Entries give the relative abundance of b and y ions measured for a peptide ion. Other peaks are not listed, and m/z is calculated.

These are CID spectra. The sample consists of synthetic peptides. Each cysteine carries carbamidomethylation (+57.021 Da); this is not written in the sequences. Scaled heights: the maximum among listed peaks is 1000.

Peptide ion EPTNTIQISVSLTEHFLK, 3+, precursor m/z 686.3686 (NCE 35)
```
m/z: 204.1363 abundance: 1 assignment: y3^2
m/z: 227.1026 abundance: 6 assignment: b2
m/z: 260.1969 abundance: 5 assignment: y2
m/z: 328.1503 abundance: 3 assignment: b3
m/z: 337.1870 abundance: 1 assignment: y5^2
m/z: 387.7109 abundance: 5 assignment: y6^2
m/z: 407.2653 abundance: 11 assignment: y3
m/z: 442.1932 abundance: 4 assignment: b4
m/z: 444.2529 abundance: 8 assignment: y7^2
m/z: 487.7689 abundance: 39 assignment: y8^2
m/z: 537.3031 abundance: 11 assignment: y9^2
m/z: 543.2409 abundance: 6 assignment: b5
m/z: 544.3242 abundance: 20 assignment: y4
m/z: 580.8192 abundance: 89 assignment: y10^2
m/z: 637.3611 abundance: 121 assignment: y11^2
m/z: 656.3250 abundance: 10 assignment: b6
m/z: 673.3668 abundance: 19 assignment: y5
m/z: 701.3904 abundance: 447 assignment: y12^2
m/z: 757.9325 abundance: 1000 assignment: y13^2
m/z: 774.4145 abundance: 48 assignment: y6
m/z: 784.3835 abundance: 7 assignment: b7
m/z: 808.4564 abundance: 587 assignment: y14^2
m/z: 825.9203 abundance: 15 assignment: b15^2
m/z: 865.4778 abundance: 416 assignment: y15^2
m/z: 887.4985 abundance: 14 assignment: y7
m/z: 897.4677 abundance: 14 assignment: b8
m/z: 899.4545 abundance: 14 assignment: b16^2
m/z: 916.0016 abundance: 273 assignment: y16^2
m/z: 955.9965 abundance: 11 assignment: b17^2
m/z: 964.5280 abundance: 8 assignment: y17^2
m/z: 974.5306 abundance: 51 assignment: y8
m/z: 984.4996 abundance: 4 assignment: b9
m/z: 1073.5990 abundance: 8 assignment: y9
m/z: 1083.5681 abundance: 1 assignment: b10
m/z: 1160.6310 abundance: 14 assignment: y10
m/z: 1170.6001 abundance: 2 assignment: b11
m/z: 1273.7151 abundance: 5 assignment: y11
m/z: 1401.7737 abundance: 1 assignment: y12
```

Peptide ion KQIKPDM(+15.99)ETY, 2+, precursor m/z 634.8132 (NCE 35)
```
m/z: 182.0812 abundance: 30 assignment: y1
m/z: 257.1608 abundance: 74 assignment: b2
m/z: 283.1288 abundance: 132 assignment: y2
m/z: 370.2449 abundance: 528 assignment: b3
m/z: 412.1714 abundance: 18 assignment: y3
m/z: 429.2311 abundance: 20 assignment: b7^2
m/z: 450.1944 abundance: 12 assignment: y7^2
m/z: 493.7524 abundance: 203 assignment: b8^2
m/z: 498.3398 abundance: 850 assignment: b4
m/z: 544.2762 abundance: 1000 assignment: b9^2
m/z: 559.2068 abundance: 321 assignment: y4
m/z: 570.7657 abundance: 62 assignment: y9^2
m/z: 674.2338 abundance: 12 assignment: y5
m/z: 710.4196 abundance: 578 assignment: b6
m/z: 771.2866 abundance: 936 assignment: y6
m/z: 857.4550 abundance: 79 assignment: b7
m/z: 899.3815 abundance: 366 assignment: y7
m/z: 986.4976 abundance: 152 assignment: b8
m/z: 1012.4656 abundance: 328 assignment: y8
m/z: 1087.5452 abundance: 17 assignment: b9
m/z: 1140.5242 abundance: 295 assignment: y9
```

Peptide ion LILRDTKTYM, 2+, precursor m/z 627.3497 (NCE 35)
```
m/z: 227.1754 abundance: 49 assignment: b2
m/z: 306.1974 abundance: 2 assignment: b5^2
m/z: 313.1216 abundance: 251 assignment: y2
m/z: 322.1596 abundance: 5 assignment: y5^2
m/z: 340.2595 abundance: 13 assignment: b3
m/z: 414.1693 abundance: 46 assignment: y3
m/z: 420.7687 abundance: 57 assignment: b7^2
m/z: 457.7237 abundance: 21 assignment: y7^2
m/z: 471.2926 abundance: 245 assignment: b8^2
m/z: 496.3606 abundance: 94 assignment: b4
m/z: 514.2657 abundance: 133 assignment: y8^2
m/z: 542.2643 abundance: 49 assignment: y4
m/z: 552.8242 abundance: 521 assignment: b9^2
m/z: 570.8077 abundance: 78 assignment: y9^2
m/z: 611.3875 abundance: 445 assignment: b5
m/z: 643.3120 abundance: 166 assignment: y5
m/z: 712.4352 abundance: 137 assignment: b6
m/z: 758.3389 abundance: 26 assignment: y6
m/z: 840.5302 abundance: 1000 assignment: b7
m/z: 914.4400 abundance: 34 assignment: y7
m/z: 941.5778 abundance: 286 assignment: b8
m/z: 1027.5240 abundance: 130 assignment: y8
m/z: 1104.6411 abundance: 19 assignment: b9
m/z: 1140.6082 abundance: 3 assignment: y9
```

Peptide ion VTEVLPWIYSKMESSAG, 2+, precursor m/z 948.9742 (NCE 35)
```
m/z: 321.1405 abundance: 22 assignment: y4
m/z: 330.1660 abundance: 68 assignment: b3
m/z: 429.2344 abundance: 62 assignment: b4
m/z: 450.1831 abundance: 15 assignment: y5
m/z: 480.2106 abundance: 17 assignment: y9^2
m/z: 542.3184 abundance: 170 assignment: b5
m/z: 581.2236 abundance: 20 assignment: y6
m/z: 639.3712 abundance: 54 assignment: b6
m/z: 678.3187 abundance: 53 assignment: y12^2
m/z: 709.3185 abundance: 96 assignment: y7
m/z: 724.3864 abundance: 12 assignment: b12^2
m/z: 734.8607 abundance: 65 assignment: y13^2
m/z: 784.3949 abundance: 17 assignment: y14^2
m/z: 788.9077 abundance: 112 assignment: b13^2
m/z: 796.3505 abundance: 147 assignment: y8
m/z: 825.4505 abundance: 102 assignment: b7
m/z: 832.4236 abundance: 144 assignment: b14^2
m/z: 848.9162 abundance: 38 assignment: y15^2
m/z: 875.9396 abundance: 120 assignment: b15^2
m/z: 899.4400 abundance: 27 assignment: y16^2
m/z: 911.4582 abundance: 617 assignment: b16^2
m/z: 938.5346 abundance: 120 assignment: b8
m/z: 959.4139 abundance: 198 assignment: y9
m/z: 1072.4979 abundance: 75 assignment: y10
m/z: 1101.5979 abundance: 58 assignment: b9
m/z: 1188.6299 abundance: 41 assignment: b10
m/z: 1258.5773 abundance: 48 assignment: y11
m/z: 1316.7249 abundance: 31 assignment: b11
m/z: 1355.6300 abundance: 1000 assignment: y12
m/z: 1447.7654 abundance: 58 assignment: b12
m/z: 1468.7141 abundance: 95 assignment: y13
m/z: 1567.7825 abundance: 16 assignment: y14
m/z: 1576.8080 abundance: 139 assignment: b13
m/z: 1663.8400 abundance: 30 assignment: b14
m/z: 1696.8251 abundance: 5 assignment: y15
m/z: 1750.8721 abundance: 1 assignment: b15
m/z: 1797.8728 abundance: 1 assignment: y16
```

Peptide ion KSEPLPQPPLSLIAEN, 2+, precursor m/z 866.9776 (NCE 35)
```
m/z: 262.1034 abundance: 11 assignment: y2
m/z: 333.1405 abundance: 43 assignment: y3
m/z: 345.1768 abundance: 41 assignment: b3
m/z: 439.2425 abundance: 3 assignment: b8^2
m/z: 442.2296 abundance: 8 assignment: b4
m/z: 446.2245 abundance: 27 assignment: y4
m/z: 544.3110 abundance: 4 assignment: b10^2
m/z: 555.3137 abundance: 364 assignment: b5
m/z: 559.3086 abundance: 15 assignment: y5
m/z: 587.8270 abundance: 19 assignment: b11^2
m/z: 644.3690 abundance: 76 assignment: b12^2
m/z: 646.3406 abundance: 23 assignment: y6
m/z: 652.3665 abundance: 43 assignment: b6
m/z: 700.9110 abundance: 333 assignment: b13^2
m/z: 736.4296 abundance: 393 assignment: b14^2
m/z: 759.4247 abundance: 14 assignment: y7
m/z: 780.4250 abundance: 937 assignment: b7
m/z: 800.9509 abundance: 1000 assignment: b15^2
m/z: 856.4775 abundance: 28 assignment: y8
m/z: 877.4778 abundance: 17 assignment: b8
m/z: 953.5302 abundance: 721 assignment: y9
m/z: 974.5306 abundance: 8 assignment: b9
m/z: 1081.5887 abundance: 15 assignment: y10
m/z: 1087.6146 abundance: 102 assignment: b10
m/z: 1174.6466 abundance: 65 assignment: b11
m/z: 1178.6416 abundance: 428 assignment: y11
m/z: 1287.7307 abundance: 148 assignment: b12
m/z: 1291.7256 abundance: 5 assignment: y12
m/z: 1388.7784 abundance: 63 assignment: y13
m/z: 1400.8148 abundance: 237 assignment: b13
m/z: 1471.8519 abundance: 80 assignment: b14
m/z: 1517.8210 abundance: 9 assignment: y14
m/z: 1600.8945 abundance: 2 assignment: b15
m/z: 1604.8530 abundance: 4 assignment: y15
```

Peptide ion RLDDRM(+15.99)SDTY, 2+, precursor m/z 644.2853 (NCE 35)
```
m/z: 182.0812 abundance: 2 assignment: y1
m/z: 270.1924 abundance: 22 assignment: b2
m/z: 283.1288 abundance: 15 assignment: y2
m/z: 328.6774 abundance: 16 assignment: b5^2
m/z: 385.2194 abundance: 344 assignment: b3
m/z: 398.1558 abundance: 1 assignment: y3
m/z: 402.1951 abundance: 25 assignment: b6^2
m/z: 445.7111 abundance: 17 assignment: b7^2
m/z: 452.1793 abundance: 1 assignment: y7^2
m/z: 485.1878 abundance: 4 assignment: y4
m/z: 500.2463 abundance: 376 assignment: b4
m/z: 503.2245 abundance: 1000 assignment: b8^2
m/z: 509.6927 abundance: 2 assignment: y8^2
m/z: 553.7484 abundance: 53 assignment: b9^2
m/z: 566.2348 abundance: 2 assignment: y9^2
m/z: 632.2232 abundance: 7 assignment: y5
m/z: 656.3475 abundance: 14 assignment: b5
m/z: 788.3243 abundance: 206 assignment: y6
m/z: 803.3829 abundance: 1 assignment: b6
m/z: 890.4149 abundance: 1 assignment: b7
m/z: 903.3513 abundance: 201 assignment: y7
m/z: 1018.3782 abundance: 16 assignment: y8
m/z: 1131.4623 abundance: 10 assignment: y9
```

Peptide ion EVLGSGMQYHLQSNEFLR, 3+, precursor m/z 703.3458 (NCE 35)
```
m/z: 218.1394 abundance: 1 assignment: y3^2
m/z: 229.1183 abundance: 32 assignment: b2
m/z: 288.2030 abundance: 3 assignment: y2
m/z: 342.2024 abundance: 19 assignment: b3
m/z: 383.1981 abundance: 4 assignment: y6^2
m/z: 399.2238 abundance: 7 assignment: b4
m/z: 435.2714 abundance: 10 assignment: y3
m/z: 447.2274 abundance: 6 assignment: y7^2
m/z: 486.2558 abundance: 15 assignment: b5
m/z: 503.7694 abundance: 10 assignment: y8^2
m/z: 543.2773 abundance: 9 assignment: b6
m/z: 551.7529 abundance: 2 assignment: b10^2
m/z: 564.3140 abundance: 20 assignment: y4
m/z: 572.2989 abundance: 80 assignment: y9^2
m/z: 608.2950 abundance: 6 assignment: b11^2
m/z: 653.8306 abundance: 74 assignment: y10^2
m/z: 672.3243 abundance: 10 assignment: b12^2
m/z: 674.3178 abundance: 17 assignment: b7
m/z: 678.3569 abundance: 17 assignment: y5
m/z: 717.8599 abundance: 138 assignment: y11^2
m/z: 765.3890 abundance: 49 assignment: y6
m/z: 772.8618 abundance: 1 assignment: b14^2
m/z: 783.3801 abundance: 151 assignment: y12^2
m/z: 802.3763 abundance: 9 assignment: b8
m/z: 811.8908 abundance: 877 assignment: y13^2
m/z: 837.3831 abundance: 7 assignment: b15^2
m/z: 855.4069 abundance: 393 assignment: y14^2
m/z: 883.9176 abundance: 1000 assignment: y15^2
m/z: 893.4476 abundance: 20 assignment: y7
m/z: 910.9172 abundance: 2 assignment: b16^2
m/z: 940.4596 abundance: 699 assignment: y16^2
m/z: 965.4397 abundance: 3 assignment: b9
m/z: 967.4593 abundance: 5 assignment: b17^2
m/z: 1006.5316 abundance: 10 assignment: y8
m/z: 1102.4987 abundance: 2 assignment: b10
m/z: 1143.5906 abundance: 4 assignment: y9
m/z: 1215.5826 abundance: 1 assignment: b11
m/z: 1306.6538 abundance: 2 assignment: y10
m/z: 1343.6412 abundance: 1 assignment: b12
m/z: 1430.6732 abundance: 1 assignment: b13
m/z: 1434.7124 abundance: 1 assignment: y11
m/z: 1544.7162 abundance: 1 assignment: b14
```